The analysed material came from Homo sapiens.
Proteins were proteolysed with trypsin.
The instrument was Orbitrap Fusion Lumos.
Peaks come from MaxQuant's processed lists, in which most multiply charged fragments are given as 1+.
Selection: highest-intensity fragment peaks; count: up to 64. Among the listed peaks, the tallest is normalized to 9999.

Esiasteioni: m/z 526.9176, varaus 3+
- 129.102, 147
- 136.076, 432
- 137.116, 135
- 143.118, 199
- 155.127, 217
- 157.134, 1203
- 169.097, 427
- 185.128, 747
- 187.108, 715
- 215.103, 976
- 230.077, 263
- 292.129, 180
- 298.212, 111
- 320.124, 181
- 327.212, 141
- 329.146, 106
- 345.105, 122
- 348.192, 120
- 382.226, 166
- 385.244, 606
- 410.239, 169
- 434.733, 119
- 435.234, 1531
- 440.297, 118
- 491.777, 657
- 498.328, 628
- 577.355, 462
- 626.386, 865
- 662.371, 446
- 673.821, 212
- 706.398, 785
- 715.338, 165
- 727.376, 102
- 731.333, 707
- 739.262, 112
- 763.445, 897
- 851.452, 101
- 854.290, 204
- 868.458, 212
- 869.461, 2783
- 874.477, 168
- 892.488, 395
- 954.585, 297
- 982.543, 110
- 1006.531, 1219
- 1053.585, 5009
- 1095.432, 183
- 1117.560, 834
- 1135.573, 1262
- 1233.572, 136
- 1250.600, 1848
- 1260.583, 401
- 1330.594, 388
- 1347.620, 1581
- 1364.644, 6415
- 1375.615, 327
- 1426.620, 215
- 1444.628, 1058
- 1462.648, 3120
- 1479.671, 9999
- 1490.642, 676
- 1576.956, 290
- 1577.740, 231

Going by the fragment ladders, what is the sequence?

With m/z 526.9176 and charge 3+, the precursor has a neutral mass of 1577.731 Da.

The y-ion series, read from the C-terminus, with a start of 19.018 (water plus a proton):
y1 185.128: +166.110 = R(+10.01)
y2 298.212: +113.084 = L/I
y3 385.244: +87.032 = S
y4 498.328: +113.084 = L/I
y5 626.386: +128.058 = Q
y6 763.445: +137.059 = H
y7 892.488: +129.043 = E
y8 1006.531: +114.043 = N
y9 1135.573: +129.042 = E
y10 1250.600: +115.027 = D
y11 1364.644: +114.044 = N
y12 1479.671: +115.027 = D
Last y -> MH+ (whole peptide): 99.07 = V

b series, read from the N-terminus, beginning at a proton (1.007):
b2 215.103: +214.096 = a gap that could be D + V
b3 329.146: +114.043 = N

Peptide match VDNDENEHQLSLR[Label:13C(6)15N(4)]; calc. mass 1577.731 Da. The steps do not tell L from I, so the letters chosen there are not shown by the ladders.

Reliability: high
What each peak is:
  185.128 y1
  187.108 a2
  215.103 b2
  230.077 DN internal
  298.212 y2
  329.146 b3
  345.105 DND internal
  382.226 y6(2+)
  385.244 y3
  498.328 y4
  626.386 y5
  673.821 y11-H2O(2+)
  731.333 y12-H2O(2+)
  763.445 y6
  874.477 y7-H2O
  892.488 y7
  1006.531 y8
  1117.560 y9-H2O
  1135.573 y9
  1233.572 y10-NH3
  1250.600 y10
  1347.620 y11-NH3
  1364.644 y11
  1462.648 y12-NH3
  1479.671 y12